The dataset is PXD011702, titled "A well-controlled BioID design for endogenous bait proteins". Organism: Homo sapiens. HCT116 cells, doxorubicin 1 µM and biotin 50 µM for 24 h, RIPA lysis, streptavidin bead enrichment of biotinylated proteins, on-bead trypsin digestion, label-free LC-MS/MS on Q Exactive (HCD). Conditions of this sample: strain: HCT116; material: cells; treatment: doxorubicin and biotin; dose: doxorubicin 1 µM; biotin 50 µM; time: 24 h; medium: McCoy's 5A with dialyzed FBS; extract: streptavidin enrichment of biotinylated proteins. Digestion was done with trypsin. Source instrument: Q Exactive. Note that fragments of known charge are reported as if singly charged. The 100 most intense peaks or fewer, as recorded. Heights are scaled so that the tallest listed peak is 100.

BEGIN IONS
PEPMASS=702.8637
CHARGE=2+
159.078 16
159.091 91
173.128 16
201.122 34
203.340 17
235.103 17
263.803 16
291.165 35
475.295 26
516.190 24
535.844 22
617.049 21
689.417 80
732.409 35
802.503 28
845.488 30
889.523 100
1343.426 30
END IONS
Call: (-17.03)-QSMWSLLTALSGK
Assignment confidence: high, 90%
Modifications: cyclisation to pyroglutamate on the N-terminus
Explained intensity: 64%
Protein: Condensin complex subunit 2 (NCAPH, Q15003)
Observed mass: 1403.713 Da
Residues the ladder does not order: Q1-W4, L7-L10, S11-K13
Annotation: 291.17 y3; 689.42 y7; 802.50 y8; 889.52 y9; 516.19 b4; 173.13 internal SL-CO; 201.12 internal SL; 159.09 W immonium